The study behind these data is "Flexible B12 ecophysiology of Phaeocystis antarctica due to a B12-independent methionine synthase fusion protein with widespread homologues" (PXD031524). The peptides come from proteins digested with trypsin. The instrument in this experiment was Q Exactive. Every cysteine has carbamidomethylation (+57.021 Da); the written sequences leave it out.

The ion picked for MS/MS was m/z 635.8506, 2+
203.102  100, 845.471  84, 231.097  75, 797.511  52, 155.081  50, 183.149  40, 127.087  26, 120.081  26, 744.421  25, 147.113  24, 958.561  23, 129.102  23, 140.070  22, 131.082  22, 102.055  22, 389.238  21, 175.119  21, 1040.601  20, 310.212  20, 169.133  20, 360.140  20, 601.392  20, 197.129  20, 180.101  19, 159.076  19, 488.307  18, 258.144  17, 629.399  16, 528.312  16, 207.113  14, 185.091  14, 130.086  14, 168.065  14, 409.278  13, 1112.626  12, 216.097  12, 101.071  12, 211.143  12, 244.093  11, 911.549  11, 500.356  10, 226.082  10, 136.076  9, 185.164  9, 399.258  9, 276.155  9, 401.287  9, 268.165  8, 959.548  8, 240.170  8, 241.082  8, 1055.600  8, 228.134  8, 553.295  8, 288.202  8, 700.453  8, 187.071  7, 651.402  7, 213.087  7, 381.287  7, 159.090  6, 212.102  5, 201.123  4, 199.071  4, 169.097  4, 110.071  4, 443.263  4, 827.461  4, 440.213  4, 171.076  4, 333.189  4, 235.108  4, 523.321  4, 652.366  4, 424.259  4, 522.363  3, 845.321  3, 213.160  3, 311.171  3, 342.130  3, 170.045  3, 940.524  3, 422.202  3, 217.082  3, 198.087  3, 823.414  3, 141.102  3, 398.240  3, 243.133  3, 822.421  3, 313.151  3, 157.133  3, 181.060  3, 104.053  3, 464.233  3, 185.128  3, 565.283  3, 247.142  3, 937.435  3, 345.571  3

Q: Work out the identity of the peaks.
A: 147.113 is y1 | 276.155 is y2 | 389.238 is y3 | 488.307 is y4 | 601.392 is y5 | 700.453 is y6 | 797.511 is y7 | 399.258 is y7++ | 911.549 is y8 | 1040.601 is y9 | 231.097 is b2 | 360.140 is b3 | 129.102 is y1-H2O | 130.086 is y1-NH3 | 258.144 is y2-H2O | 213.087 is b2-H2O | 342.130 is b3-H2O | 203.102 is a2 | 310.212 is PVL internal | 311.171 is NPV internal | 409.278 is PVLV internal | 440.213 is ENPV internal | 522.363 is PVLVL internal | 651.402 is PVLVLE internal | 102.055 is imm(E)

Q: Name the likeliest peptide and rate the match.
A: {"TEENPVLVLEK": "firm"}

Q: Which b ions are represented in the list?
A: b2 and b3.